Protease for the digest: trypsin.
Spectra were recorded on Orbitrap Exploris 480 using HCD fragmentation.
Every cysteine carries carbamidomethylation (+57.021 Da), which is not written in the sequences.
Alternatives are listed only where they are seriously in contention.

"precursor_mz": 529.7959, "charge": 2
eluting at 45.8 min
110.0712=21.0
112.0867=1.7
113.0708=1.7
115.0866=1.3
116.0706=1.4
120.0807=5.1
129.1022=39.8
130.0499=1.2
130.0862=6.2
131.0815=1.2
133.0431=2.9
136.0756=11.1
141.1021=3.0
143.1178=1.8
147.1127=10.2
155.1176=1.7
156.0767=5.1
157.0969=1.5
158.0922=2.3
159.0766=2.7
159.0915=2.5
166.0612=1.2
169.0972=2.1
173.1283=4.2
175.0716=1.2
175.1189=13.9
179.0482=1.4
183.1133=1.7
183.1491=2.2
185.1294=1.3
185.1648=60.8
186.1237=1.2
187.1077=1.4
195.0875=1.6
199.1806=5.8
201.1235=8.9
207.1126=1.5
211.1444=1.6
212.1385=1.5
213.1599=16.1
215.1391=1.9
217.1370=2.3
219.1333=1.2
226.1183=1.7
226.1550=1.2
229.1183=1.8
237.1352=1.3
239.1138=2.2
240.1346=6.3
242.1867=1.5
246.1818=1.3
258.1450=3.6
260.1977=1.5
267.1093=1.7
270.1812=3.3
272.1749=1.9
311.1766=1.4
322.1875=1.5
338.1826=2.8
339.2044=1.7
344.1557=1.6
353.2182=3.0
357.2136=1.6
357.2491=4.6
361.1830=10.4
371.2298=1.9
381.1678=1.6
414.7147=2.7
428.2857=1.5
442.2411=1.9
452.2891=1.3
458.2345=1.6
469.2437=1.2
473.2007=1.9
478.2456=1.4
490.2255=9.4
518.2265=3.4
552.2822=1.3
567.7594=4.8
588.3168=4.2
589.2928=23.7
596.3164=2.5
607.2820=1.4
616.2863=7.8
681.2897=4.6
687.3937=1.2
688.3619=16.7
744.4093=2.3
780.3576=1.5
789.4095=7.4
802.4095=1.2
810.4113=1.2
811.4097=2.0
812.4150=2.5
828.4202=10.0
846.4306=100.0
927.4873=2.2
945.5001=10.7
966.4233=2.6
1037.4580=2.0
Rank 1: LVGTVVEGER
Estimated confidence: confident
Monoisotopic mass: 1057.5768 Da
Order not fixed by the main ion series: G8-E9
Peak identities: {"imm. R-NH3": 112.0867, "int. VG-CO": 129.1022, "int. GT-CO": 131.0815, "int. VG": 157.0969, "y1-NH3": 158.0922, "int. GT": 159.0766, "int. TV-CO": 173.1283, "y1": 175.1189, "int. TV-H2O": 183.1133, "a2": 185.1648, "int. TV": 201.1235, "b2": 213.1599, "int. VE": 229.1183, "int. VGT-H2O": 240.1346, "a3": 242.1867, "int. VGT": 258.1450, "b3": 270.1812, "y3-NH3": 344.1557, "b4-H2O": 353.2182, "int. VGTV": 357.2136, "y3": 361.1830, "b4": 371.2298, "y8-H2O^2+": 414.7147, "b5-H2O": 452.2891, "y4-NH3": 473.2007, "y4": 490.2255, "y5": 589.2928, "y6": 688.3619, "y7": 789.4095, "y8-H2O": 828.4202, "y8": 846.4306, "y9-H2O": 927.4873, "y9": 945.5001}